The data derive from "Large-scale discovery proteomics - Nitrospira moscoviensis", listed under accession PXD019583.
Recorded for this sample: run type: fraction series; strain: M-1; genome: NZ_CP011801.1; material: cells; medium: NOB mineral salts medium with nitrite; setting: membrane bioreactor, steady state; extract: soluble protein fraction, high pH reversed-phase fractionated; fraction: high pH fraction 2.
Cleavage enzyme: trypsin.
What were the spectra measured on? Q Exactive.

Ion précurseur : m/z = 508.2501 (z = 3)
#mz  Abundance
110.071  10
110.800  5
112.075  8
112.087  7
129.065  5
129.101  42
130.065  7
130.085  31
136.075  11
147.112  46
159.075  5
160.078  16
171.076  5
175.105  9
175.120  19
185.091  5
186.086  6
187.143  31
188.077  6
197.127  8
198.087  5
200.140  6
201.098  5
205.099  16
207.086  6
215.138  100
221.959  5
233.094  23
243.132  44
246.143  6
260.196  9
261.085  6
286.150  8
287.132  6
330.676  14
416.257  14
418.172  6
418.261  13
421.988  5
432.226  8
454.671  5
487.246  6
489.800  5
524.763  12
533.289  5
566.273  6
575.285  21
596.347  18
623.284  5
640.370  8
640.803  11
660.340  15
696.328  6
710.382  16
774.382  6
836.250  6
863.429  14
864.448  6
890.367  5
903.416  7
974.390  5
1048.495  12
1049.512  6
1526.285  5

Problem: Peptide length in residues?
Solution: 14 residues long.

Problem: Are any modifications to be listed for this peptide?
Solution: No modification to report.

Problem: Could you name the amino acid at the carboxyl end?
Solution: Lysine (K).

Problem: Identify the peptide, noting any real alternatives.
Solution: LEMTGQSDKDSAIK - confident, 99%

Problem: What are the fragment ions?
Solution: 129.10 y_1-H2O | 130.09 y_1-NH3 | 147.11 y_1 | 215.14 a_2 | 243.13 b_2 | 260.20 y_2 | 287.13 int TGQ | 418.17 int MTGQ | 418.26 y_4 | 432.23 y_8²⁺ | 487.25 y_9-H2O²⁺ | 524.76 y_10²⁺ | 533.29 y_5 | 566.27 y_11-H2O²⁺ | 575.29 y_11²⁺ | 623.28 b_12-H2O²⁺ | 640.80 y_12²⁺ | 696.33 y_13-H2O²⁺ | 863.43 y_8

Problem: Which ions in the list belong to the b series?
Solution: b2.

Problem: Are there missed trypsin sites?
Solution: 1 left uncut: after K9.

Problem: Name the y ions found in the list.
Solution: y1, y2, y4, y5, y8, y10, y11 and y12.